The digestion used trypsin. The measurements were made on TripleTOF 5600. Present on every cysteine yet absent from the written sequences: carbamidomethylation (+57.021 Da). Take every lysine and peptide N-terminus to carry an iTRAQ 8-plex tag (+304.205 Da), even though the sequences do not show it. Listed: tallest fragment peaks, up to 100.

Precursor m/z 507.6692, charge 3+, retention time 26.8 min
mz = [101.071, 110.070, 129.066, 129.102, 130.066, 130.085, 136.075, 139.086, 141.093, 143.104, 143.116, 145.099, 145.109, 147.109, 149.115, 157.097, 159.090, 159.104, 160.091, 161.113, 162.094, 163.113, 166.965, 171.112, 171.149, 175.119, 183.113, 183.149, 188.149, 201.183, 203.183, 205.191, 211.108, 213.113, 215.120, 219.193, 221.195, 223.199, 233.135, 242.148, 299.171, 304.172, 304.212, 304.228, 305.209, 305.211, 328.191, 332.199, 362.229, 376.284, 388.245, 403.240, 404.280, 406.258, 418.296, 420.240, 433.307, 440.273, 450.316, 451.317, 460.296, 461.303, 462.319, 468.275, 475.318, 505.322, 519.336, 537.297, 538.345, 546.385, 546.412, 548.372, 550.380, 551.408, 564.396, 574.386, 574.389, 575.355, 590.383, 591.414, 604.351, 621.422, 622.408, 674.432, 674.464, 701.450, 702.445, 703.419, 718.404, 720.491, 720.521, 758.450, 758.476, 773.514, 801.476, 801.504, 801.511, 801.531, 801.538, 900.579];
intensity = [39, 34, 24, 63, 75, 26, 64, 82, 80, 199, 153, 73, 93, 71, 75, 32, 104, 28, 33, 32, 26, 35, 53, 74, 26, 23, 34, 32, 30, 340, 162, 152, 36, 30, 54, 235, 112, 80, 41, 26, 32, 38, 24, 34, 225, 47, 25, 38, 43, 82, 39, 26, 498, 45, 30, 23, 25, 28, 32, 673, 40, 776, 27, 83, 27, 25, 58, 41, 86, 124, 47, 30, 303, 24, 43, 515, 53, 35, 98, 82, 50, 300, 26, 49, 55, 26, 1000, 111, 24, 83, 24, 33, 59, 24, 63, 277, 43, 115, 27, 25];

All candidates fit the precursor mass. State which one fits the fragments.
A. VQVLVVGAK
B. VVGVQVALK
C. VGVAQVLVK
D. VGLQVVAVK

D. Ion matches (b and y): 2 for A, 3 for B, 4 for C and 10 for D.

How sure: 0.99
Peak identities:
* 101.07 = imm(Q)
* 143.12 = int. GL-CO
* 171.11 = int. GL
* 242.15 = int. LQ
* 299.17 = int. GLQ
* 305.21 = cleaved tag
* 376.28 = a1
* 404.28 = b1
* 433.31 = a2
* 451.32 = y1
* 461.30 = b2
* 546.39 = a3
* 550.38 = y2
* 574.39 = b3
* 621.42 = y3
* 702.45 = b4
* 720.49 = y4
* 773.51 = a5
* 801.51 = b5
* 900.58 = b6